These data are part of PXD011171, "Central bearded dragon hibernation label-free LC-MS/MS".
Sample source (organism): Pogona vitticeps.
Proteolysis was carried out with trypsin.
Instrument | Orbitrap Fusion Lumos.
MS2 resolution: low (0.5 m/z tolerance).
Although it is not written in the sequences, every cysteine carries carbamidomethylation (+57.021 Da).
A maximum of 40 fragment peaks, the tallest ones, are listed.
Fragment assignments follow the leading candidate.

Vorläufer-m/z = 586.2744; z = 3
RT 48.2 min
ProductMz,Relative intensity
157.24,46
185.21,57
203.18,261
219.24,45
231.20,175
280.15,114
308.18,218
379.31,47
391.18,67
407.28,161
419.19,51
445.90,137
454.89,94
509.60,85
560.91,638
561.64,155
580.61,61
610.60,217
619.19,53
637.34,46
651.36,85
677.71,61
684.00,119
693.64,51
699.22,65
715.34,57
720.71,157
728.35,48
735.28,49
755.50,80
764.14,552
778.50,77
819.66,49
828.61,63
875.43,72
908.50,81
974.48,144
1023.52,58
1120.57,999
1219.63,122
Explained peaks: 651.36: y5, 908.50: y7, 454.89: y7(2+), 1023.52: y8, 1120.57: y9, 560.91: y9(2+), 1219.63: y10, 610.60: y10(2+), 407.28: y10(3+), 684.00: y11(2+), 764.14: y12(2+), 509.60: y12(3+), 828.61: y13(2+), 231.20: b2, 391.18: b3, 637.34: b5, 445.90: y7-H2O(2+), 619.19: b5-H2O, 203.18: a2, 580.61: precursor-H2O(3+)
First choice: TECFVPDEKEEFVK
Certainty: 0.99
Molecular formula: C78H117N17O27S
Monoisotopic mass: 1755.8026 Da
Organism: Pogona vitticeps
Precursor neutral mass: 1755.801 Da